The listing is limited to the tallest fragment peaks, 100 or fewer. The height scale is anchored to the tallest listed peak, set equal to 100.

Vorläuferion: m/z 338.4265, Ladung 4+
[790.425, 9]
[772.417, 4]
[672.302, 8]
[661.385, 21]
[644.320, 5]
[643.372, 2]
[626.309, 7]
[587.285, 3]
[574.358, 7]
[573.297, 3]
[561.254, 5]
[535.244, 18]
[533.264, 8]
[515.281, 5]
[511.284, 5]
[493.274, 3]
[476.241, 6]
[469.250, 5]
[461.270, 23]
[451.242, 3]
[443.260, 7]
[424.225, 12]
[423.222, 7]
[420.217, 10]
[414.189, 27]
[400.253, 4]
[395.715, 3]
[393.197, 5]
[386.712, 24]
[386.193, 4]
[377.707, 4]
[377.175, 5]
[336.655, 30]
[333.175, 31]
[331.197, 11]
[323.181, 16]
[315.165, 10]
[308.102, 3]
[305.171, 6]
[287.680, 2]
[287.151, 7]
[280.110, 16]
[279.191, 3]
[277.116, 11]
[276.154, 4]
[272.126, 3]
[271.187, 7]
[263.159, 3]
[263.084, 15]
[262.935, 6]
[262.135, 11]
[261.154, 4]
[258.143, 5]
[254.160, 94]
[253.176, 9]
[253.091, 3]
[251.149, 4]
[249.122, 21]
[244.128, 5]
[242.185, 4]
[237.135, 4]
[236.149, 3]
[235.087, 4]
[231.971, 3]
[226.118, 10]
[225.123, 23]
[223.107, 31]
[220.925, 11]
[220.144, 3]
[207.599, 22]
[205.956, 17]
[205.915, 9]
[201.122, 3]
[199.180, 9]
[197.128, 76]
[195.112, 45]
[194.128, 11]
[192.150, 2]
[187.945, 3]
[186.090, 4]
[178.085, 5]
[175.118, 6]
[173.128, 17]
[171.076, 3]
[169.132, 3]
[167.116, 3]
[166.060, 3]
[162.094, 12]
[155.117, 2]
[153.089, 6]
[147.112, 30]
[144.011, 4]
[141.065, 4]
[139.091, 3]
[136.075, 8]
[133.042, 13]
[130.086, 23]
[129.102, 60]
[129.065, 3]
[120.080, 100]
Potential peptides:
1. RPC(cam)FESLKADK, 0.99
Mods: carbamidomethylation on C3
Calculated mass: 1349.6762 Da
Cleavages seen: 9 of 10
Species: Homo sapiens
Identified fragments: 147.112: y1 | 262.135: y2 | 333.175: y3 | 461.270: y4 | 574.358: y5 | 287.680: y5^2 | 661.385: y6 | 331.197: y6^2 | 790.425: y7 | 395.715: y7^2 | 469.250: y8^2 | 254.160: b2 | 414.189: b3 | 207.599: b3^2 | 561.254: b4 | 129.102: y1-H2O | 130.086: y1-NH3 | 244.128: y2-H2O | 315.165: y3-H2O | 443.260: y4-H2O | 643.372: y6-H2O | 772.417: y7-H2O | 386.712: y7-H2O^2 | 236.149: b2-H2O | 237.135: b2-NH3 | 272.126: b4-H2O^2 | 386.193: a3 | 533.264: a4 | 173.128: SL-CO internal | 201.122: SL internal | 242.185: LK internal | 249.122: FE-CO internal | 277.116: FE internal | 400.253: SLKA internal | 120.080: imm(F) | 133.042: imm(C(cam))

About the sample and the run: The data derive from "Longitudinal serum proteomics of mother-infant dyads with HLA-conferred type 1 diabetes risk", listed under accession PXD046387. Taxonomy: Homo sapiens. Experimental condition: material: serum; clinical group: HLA-conferred type 1 diabetes risk; time: time of delivery. The proteins underwent trypsin digestion. These are HCD spectra acquired on Q Exactive HF.